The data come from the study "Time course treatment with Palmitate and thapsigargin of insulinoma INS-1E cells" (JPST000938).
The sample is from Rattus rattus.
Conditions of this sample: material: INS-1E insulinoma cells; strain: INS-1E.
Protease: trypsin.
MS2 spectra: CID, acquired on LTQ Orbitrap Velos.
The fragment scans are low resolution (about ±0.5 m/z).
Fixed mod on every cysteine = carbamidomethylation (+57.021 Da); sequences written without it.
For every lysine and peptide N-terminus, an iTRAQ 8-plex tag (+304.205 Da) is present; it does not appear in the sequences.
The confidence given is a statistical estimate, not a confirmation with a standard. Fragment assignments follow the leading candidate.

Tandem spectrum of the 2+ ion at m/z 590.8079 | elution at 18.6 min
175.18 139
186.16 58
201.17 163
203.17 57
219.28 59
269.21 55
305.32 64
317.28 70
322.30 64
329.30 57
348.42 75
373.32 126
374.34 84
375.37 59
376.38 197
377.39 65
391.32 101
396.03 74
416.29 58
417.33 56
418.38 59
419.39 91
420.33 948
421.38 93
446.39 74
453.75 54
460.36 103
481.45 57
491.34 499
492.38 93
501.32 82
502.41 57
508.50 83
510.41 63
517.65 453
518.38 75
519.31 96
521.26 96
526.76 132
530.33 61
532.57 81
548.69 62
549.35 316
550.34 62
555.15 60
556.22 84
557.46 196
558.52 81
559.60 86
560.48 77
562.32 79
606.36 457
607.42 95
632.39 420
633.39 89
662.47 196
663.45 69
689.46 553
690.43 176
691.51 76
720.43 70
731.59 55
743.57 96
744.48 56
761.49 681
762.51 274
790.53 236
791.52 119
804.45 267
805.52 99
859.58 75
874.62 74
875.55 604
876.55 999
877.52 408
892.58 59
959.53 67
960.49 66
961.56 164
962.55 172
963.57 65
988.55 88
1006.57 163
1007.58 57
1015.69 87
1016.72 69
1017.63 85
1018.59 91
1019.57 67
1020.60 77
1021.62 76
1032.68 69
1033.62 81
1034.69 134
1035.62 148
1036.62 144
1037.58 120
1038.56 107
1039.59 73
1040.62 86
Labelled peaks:
- 175.18: y1 +R
- 391.32: y3 +SE
- 519.31: y4 +Q
- 632.39: y5 +L
- 761.49: y6 +E
- 420.33: b1 +D
- 549.35: b2 +E
- 662.47: b3 +L
- 790.53: b4 +Q
- 1006.57: b6 +SE
- 501.32: y4-H2O
- 859.58: b5-H2O
- 988.55: b6-H2O
- 521.26: a2
- 421.38: b1 13C
- 550.34: b2 13C
- 633.39: y5 13C
- 663.45: b3 13C
- 762.51: y6 13C
- 791.52: b4 13C
- 1007.58: b6 13C
Rank 1: DELQSER
P(correct): 0.99
Molecular formula: C41[13C]7H81N14[15N]O19 | Precursor mass error: -2.2 ppm | Explained intensity: 30% | Precursor neutral mass: 1179.601 Da